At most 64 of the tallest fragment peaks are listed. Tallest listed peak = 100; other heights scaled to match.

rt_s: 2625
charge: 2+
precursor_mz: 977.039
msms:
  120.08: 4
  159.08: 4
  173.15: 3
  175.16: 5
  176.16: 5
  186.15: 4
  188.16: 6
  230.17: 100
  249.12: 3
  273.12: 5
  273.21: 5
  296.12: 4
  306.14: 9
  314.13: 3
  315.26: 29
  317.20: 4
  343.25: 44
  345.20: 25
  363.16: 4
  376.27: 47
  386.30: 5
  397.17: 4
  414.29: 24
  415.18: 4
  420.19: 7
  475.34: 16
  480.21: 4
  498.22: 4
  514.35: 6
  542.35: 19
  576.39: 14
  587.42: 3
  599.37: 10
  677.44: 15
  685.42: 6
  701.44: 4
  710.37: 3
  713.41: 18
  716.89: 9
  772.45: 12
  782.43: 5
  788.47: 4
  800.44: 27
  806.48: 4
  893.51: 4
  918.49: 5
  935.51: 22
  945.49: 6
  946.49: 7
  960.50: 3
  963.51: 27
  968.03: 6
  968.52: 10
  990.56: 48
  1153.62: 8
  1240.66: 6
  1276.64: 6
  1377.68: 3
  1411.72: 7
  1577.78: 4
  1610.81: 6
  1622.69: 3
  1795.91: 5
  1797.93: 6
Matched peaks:
mz,ion
376.27,y1 +K[TMT6plex]
475.34,y2 +V
576.39,y3 +T
677.44,y4 +T
806.48,y5 +E
893.51,y6 +S
990.56,y7 +P
1153.62,y8 +Y
1240.66,y9 +S
1411.72,y11 +GN
1610.81,y13 +AQ
343.25,b1 +[TMT6plex]-I
414.29,b2 +A
542.35,b3 +Q
599.37,b4 +G
713.41,b5 +N
800.44,b6 +S
963.51,b7 +Y
1276.64,b10 +PSE
1377.68,b11 +T
1577.78,b13 +TV
788.47,y5-H2O
782.43,b6-H2O
945.49,b7-H2O
315.26,a1
386.30,a2
514.35,a3
685.42,a5
772.45,a6
935.51,a7
968.03,p-H2O^2
968.52,p-NH3^2
296.12,internal PSE-H2O
314.13,internal PSE
415.18,internal PSET
230.17,whole tag
946.49,b7-H2O iso1
Proposed peptide: [TMT6plex]-IAQGNSYPSETTVK[TMT6plex], firm
Backbone bonds with an ion: 13 of 13; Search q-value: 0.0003; Observed mass: 1952.063 Da; Stretches of unproven order: none

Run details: Organisms in this study: Homo sapiens and Mus musculus. Recorded for this sample: method: TMT isobaric labelling, high pH reversed-phase fractionation, nanoLC-MS/MS DDA; fraction: fraction 11. The protein sample was treated with trypsin for digestion. Tandem mass spectra were obtained by HCD.